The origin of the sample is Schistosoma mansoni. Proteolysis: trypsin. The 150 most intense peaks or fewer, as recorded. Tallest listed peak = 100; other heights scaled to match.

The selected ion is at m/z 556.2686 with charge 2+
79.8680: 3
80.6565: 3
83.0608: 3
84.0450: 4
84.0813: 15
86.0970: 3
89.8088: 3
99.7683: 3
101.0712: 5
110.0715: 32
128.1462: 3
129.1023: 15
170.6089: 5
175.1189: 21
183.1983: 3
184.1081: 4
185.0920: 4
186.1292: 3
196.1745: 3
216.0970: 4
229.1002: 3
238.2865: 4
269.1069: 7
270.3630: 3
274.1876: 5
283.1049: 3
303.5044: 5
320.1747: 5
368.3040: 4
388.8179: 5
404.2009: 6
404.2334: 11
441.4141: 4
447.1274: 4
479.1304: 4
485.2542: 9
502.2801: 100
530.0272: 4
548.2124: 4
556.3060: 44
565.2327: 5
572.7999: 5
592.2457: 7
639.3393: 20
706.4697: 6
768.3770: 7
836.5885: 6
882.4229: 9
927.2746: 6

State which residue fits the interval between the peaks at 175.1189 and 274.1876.
The residue mass of valine (V) is 99.0684, which matches the gap of 99.0687.

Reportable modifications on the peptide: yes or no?
No, none.

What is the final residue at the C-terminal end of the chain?
Arginine (R).

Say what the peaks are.
y4	502.2801
imm(H)	110.0715
y1	175.1189
y5	639.3393
y4-NH3	485.2542
y7	882.4229
y6	768.3770
b5-H2O	592.2457
y5++	320.1747
y2	274.1876
a1	101.0712
imm(E-H2O)	84.0450
internal-TN	216.0970
internal-PM	229.1002

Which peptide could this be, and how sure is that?
QTNEHPMVR [0.99]

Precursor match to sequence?
Referenced to the computed m/z of 556.2693, the error is -1.2 ppm.

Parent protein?
Deoxyhypusine hydroxylase (dohh, G4VSX8), residues 272 to 280.

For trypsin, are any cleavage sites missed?
None were missed.